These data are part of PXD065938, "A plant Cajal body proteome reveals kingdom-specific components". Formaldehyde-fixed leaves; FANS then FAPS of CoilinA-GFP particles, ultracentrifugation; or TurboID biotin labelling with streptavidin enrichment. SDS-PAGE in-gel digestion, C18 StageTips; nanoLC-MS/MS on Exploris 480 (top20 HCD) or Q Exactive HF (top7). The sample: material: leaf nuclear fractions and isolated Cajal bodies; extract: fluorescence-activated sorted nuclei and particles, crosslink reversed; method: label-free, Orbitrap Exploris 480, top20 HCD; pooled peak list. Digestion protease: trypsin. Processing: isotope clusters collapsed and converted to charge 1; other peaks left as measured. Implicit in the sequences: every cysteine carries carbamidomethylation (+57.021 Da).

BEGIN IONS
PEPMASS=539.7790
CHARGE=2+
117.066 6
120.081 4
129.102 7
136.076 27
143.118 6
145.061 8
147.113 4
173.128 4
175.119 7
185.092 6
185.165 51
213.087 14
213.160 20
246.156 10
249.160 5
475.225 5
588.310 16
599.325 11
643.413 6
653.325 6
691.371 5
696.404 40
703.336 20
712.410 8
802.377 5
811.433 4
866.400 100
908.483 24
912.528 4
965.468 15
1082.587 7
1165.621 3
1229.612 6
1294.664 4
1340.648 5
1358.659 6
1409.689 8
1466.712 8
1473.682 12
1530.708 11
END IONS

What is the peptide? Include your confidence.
{"IVYDLNDAR": "very strong, 99%"}

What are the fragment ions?
immonium Y = 136.08, y1 = 175.12, a2 = 185.17, b2 = 213.16, y2 = 246.16, y4 = 475.23, y5 = 588.31, y6 = 703.34, y7 = 866.40, y8 = 965.47

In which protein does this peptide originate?
Sister chromatid cohesion protein (LOC104210534, A0A1U7V691, Nicotiana sylvestris), residues 1655 to 1663 (other genes whose proteins hold it: 2).

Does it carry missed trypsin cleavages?
None.

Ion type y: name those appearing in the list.
y1, y2, y4, y5, y6, y7 and y8.

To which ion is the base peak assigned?
The m/z 866.400 peak is y7, meaning the last 7 residues (YDLNDAR), charge 1+.